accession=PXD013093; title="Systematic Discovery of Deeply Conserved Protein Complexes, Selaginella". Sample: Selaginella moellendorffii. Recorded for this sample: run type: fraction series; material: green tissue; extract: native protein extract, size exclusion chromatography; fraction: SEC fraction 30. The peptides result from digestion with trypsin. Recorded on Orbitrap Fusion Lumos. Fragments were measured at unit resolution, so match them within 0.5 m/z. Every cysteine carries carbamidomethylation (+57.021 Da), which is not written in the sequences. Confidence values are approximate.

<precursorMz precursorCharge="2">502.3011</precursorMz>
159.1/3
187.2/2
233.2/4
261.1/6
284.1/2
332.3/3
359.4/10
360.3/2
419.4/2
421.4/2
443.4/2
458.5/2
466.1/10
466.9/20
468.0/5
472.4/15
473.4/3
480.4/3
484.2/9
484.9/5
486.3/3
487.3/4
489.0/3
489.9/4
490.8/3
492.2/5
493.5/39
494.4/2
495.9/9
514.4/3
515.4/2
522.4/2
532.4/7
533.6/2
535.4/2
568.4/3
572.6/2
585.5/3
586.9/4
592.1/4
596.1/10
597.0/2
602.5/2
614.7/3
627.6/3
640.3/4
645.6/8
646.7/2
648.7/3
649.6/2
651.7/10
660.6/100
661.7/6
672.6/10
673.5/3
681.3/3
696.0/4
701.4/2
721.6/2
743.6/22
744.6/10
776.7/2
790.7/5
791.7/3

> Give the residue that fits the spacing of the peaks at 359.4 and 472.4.
Difference 113.0, in line with leucine or isoleucine (L/I) (residue mass 113.1).

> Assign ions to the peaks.
y3 359.4; y4 472.4; y5 585.5; y6 672.6; y7 743.6; b3 332.3; b4 419.4; b5 532.4; b6 645.6; b5-H2O 514.4; b6-H2O 627.6; a2 233.2; precursor-H2O^2 493.5; y3 M+1 360.3; y4 M+1 473.4; b5 M+1 533.6; b6 M+1 646.7; y6 M+1 673.5; y7 M+1 744.6

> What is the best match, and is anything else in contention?
FLASILPSR
Confidence in the match: 99%
Not ruled out: -

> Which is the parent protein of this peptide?
soluble epoxide hydrolase (SELMODRAFT_87385, D8R763), residues 313 to 321 (other genes whose proteins hold it: 1).

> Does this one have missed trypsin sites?
No, none.